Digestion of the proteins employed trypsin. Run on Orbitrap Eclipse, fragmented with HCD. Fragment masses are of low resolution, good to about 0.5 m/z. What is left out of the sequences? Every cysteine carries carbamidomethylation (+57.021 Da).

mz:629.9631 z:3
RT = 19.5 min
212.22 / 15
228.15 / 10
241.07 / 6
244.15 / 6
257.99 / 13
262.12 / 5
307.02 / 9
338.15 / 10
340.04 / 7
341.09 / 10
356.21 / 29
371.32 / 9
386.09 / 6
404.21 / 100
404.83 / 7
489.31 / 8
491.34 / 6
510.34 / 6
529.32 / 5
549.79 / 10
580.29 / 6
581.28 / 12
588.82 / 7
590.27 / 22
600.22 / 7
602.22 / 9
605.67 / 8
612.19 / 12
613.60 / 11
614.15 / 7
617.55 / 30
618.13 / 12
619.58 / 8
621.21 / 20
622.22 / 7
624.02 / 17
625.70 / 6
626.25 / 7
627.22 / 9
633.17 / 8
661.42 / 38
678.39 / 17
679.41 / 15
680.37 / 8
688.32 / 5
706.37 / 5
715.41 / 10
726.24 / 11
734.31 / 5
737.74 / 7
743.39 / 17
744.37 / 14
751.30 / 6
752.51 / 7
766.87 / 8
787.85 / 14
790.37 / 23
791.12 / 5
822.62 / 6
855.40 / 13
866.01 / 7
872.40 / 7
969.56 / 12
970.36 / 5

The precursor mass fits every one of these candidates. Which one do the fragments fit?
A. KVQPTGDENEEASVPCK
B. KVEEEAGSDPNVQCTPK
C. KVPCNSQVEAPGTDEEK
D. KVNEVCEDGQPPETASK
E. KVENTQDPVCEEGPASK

Choose A, KVQPTGDENEEASVPCK.

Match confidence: 0.99
Annotated peaks: b2 at 228.15; y2 at 307.02; b3-H2O at 338.15; b3 at 356.21; y3 at 404.21; b10++ at 549.79; y5 at 590.27; precursor-H2O+++ at 624.02; y6 at 661.42; b7 at 726.24; y14++ at 766.87; y7 at 790.37; b8 at 855.40; b9 at 969.56